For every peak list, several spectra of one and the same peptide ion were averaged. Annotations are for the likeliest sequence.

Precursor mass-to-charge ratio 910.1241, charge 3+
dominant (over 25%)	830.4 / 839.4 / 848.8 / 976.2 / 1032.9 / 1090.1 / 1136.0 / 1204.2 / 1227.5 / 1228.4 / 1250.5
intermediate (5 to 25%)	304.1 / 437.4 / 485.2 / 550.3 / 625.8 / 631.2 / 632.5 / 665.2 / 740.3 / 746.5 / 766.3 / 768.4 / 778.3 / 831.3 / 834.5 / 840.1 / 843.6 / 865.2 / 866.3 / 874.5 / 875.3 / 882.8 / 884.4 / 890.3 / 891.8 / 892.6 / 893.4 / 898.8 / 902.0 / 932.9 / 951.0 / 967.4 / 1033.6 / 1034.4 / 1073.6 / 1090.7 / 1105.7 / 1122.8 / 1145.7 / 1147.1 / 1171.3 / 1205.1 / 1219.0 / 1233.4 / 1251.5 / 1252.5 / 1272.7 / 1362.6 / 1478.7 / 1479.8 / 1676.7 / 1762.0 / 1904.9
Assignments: y_7 = 830.4, y_8 +H = 967.4, y_10 +PW = 1250.5, y_10 2+ = 625.8, y_14 2+ = 839.4, y_16 2+ +SV = 932.9, y_17 2+ +S = 976.2, y_18 2+ +I = 1032.9, y_19 2+ +D = 1090.1, y_21 2+ +DL = 1204.2, y_22 2+ +H = 1272.7, y_22 3+ = 848.8, b_5 = 550.3, b_6 +D = 665.2, b_7 +I = 778.3, b_14 = 1478.7, b_14 2+ = 740.3, b_22 2+ = 1227.5, y_4-H2O = 485.2, y_10-NH3 = 1233.4, y_11-NH3 = 1362.6, b_3-H2O = 304.1, b_22-NH3 2+ or b_22-H2O 2+ = 1219.0, y_7 iso1 = 831.3, y_10 iso1 = 1251.5, b_14 iso1 = 1479.8
Top hit: AIHDLDISSVGQLEPWHPTELDQK
Confidence: very high
Mods: none
Formula: C121H186N32O40
Monoisotopic mass: 2727.3504 Da
Cleavages seen: 11 of 23
Protein: Intermembrane lipid transfer protein vps1302 (vps1302, O42926)
Protein's organism: Schizosaccharomyces pombe
Order not shown by the fragments: A1-I2, D4-L5, S9-V10, G11-E14, P15-W16, P18-D22, Q23-K24

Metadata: Organism: Schizosaccharomyces pombe. Fragmented using CID. MS2 resolution: low (0.5 m/z tolerance).